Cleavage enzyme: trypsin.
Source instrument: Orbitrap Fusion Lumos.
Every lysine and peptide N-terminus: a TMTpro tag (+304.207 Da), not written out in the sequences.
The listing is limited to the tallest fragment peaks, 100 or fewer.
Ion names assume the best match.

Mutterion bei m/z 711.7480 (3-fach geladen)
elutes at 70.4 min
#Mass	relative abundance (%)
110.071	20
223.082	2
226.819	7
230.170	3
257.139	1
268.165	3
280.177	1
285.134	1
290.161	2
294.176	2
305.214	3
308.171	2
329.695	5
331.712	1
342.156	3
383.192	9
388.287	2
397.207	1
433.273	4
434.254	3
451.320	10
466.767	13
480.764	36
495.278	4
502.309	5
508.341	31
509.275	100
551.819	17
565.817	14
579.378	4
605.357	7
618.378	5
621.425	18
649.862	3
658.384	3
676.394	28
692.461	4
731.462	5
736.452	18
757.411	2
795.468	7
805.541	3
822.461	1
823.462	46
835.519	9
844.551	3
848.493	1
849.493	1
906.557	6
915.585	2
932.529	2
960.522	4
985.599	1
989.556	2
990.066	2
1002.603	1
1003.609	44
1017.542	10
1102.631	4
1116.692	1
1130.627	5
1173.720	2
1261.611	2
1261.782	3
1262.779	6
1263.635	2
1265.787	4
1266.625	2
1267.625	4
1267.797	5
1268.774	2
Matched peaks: {"110.071": "imm H", "257.139": "internal-FH-28", "268.165": "internal-GIP", "285.134": "internal-FH", "305.214": "whole tag", "308.171": "internal-HGI", "342.156": "internal-FHG", "383.192": "internal-PAVD", "433.273": "b1", "451.320": "y1", "480.764": "b6^2", "502.309": "y7^2", "508.341": "y2", "509.275": "b7^2", "565.817": "b8^2", "605.357": "b3", "621.425": "y3", "649.862": "b10^2", "658.384": "b4-18", "676.394": "b4", "736.452": "y4", "795.468": "a5", "823.462": "b5", "835.519": "y5", "906.557": "y6", "932.529": "a6", "960.522": "b6", "985.599": "y7-18", "1003.609": "y7", "1017.542": "b7", "1102.631": "a8", "1116.692": "y8", "1130.627": "b8", "1173.720": "y9"}
Match: QATAFHGIPAVDLGK, very strong
Molecular formula: C85[13C]14H159N21[15N]4O26; Precursor mass error: -0.8 ppm; Explained intensity: 78%; Measured neutral mass: 2132.222 Da; Residues whose order the peaks leave open: A2-T3
Probable second peptide in the scan: EALILAGK [z=2] - y3 579.378, b3 618.378, y4 692.461, b4 731.462, y5 805.541, b5 844.551, b6 915.585